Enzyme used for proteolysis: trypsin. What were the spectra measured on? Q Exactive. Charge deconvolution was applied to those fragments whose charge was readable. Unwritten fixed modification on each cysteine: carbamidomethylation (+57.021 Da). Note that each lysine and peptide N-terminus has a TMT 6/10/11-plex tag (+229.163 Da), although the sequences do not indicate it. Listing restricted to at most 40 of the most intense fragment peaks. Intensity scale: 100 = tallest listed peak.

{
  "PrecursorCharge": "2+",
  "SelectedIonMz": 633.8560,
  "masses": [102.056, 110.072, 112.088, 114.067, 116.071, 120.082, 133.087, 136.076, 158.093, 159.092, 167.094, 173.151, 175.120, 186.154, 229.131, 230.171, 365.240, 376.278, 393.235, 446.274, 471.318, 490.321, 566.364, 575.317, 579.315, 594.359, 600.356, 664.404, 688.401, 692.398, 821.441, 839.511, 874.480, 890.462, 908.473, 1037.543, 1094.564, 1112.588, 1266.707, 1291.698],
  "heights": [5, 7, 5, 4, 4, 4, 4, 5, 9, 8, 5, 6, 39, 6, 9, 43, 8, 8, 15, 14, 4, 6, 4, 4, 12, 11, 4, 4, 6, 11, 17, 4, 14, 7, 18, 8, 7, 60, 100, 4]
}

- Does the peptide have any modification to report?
  No modifications to list.

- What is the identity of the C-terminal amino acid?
  Arginine, i.e. R.

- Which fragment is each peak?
  y1 +R = 175.12; y4 +SIA = 446.27; y5 +E = 575.32; y6 +L = 688.40; y7 +W = 874.48; b1 +Y = 393.24; b2 +W = 579.32; b3 +L = 692.40; b4 +E = 821.44; b5 +S = 908.47; y1-NH3 = 158.09; y2-NH3 = 229.13; b5-H2O = 890.46; a1 = 365.24; a3 = 664.40; prec = 1266.71; imm(E) = 102.06; imm(R-NH3) = 112.09; imm(Y) = 136.08; imm(W) = 159.09; tag ion = 230.17

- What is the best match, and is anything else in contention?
  1) YWLESIAR - 99%

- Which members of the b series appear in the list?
  b1, b2, b3, b4 and b5.

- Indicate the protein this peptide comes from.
  Glutamine--fructose-6-phosphate aminotransferase [isomerizing] (glmS, Q0KF06), residues 315 to 322.